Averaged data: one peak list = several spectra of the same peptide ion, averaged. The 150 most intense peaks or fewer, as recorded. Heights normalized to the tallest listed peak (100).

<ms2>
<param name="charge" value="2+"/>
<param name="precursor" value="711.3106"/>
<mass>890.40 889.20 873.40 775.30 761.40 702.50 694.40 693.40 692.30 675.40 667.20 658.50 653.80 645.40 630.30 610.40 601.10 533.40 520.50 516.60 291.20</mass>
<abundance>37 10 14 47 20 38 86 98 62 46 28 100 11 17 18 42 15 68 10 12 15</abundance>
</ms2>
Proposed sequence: SDSELDNQNQSGK, 99%
Modifications: none
Formula: C54H88N18O27
Bonds covered: 6 of 12
Order not fixed by the main ion series: S1-D2, S3-L5, N9-Q10, S11-K13
Fragment assignments: y_3 (291.20) | y_5 (533.40) | y_11^2 (610.40) | precursor-18^2 (702.50) | b_7 (761.40) | y_7 (775.30) | y_8-17 (873.40) | b_8 (889.20) | y_8 (890.40)

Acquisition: The sample was sourced from Schizosaccharomyces pombe. The technique used to fragment the peptides was CID. Fragment tolerance: 0.5 m/z.